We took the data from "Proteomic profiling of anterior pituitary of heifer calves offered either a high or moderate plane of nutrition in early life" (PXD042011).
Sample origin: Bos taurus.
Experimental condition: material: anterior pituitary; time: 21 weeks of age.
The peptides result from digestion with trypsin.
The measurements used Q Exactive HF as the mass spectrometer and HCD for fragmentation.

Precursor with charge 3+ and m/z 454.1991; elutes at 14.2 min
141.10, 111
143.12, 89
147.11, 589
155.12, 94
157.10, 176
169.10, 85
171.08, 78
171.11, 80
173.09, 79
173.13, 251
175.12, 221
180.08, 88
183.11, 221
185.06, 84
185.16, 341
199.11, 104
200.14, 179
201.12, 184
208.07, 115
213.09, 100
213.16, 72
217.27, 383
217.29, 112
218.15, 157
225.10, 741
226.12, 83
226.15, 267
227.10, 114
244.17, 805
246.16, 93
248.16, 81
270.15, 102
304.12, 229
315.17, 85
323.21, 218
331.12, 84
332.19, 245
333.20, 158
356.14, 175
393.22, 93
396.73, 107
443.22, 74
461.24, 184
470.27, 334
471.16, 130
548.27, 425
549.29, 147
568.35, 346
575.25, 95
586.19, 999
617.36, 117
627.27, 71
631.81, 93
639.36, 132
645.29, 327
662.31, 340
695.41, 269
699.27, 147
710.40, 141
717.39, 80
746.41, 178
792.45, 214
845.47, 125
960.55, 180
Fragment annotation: 147.11 -> y1; 218.15 -> y2; 332.19 -> y3; 461.24 -> y4; 548.27 -> y5; 662.31 -> y6; 225.10 -> b2; 356.14 -> b3; 471.16 -> b4; 586.19 -> b5; 699.27 -> b6; 200.14 -> y2-H2O; 201.12 -> y2-NH3; 315.17 -> y3-NH3; 443.22 -> y4-H2O; 645.29 -> y6-NH3; 331.12 -> internal NSE
Candidate sequences: {"SHMDDLNSENAK": 0.99}
Chemical formula: C53H85N17O23S
Precursor mass error: +2.2 ppm
Cleavages seen: 10 of 11
Measured neutral mass: 1359.575 Da
Residues the ladder does not order: S1-H2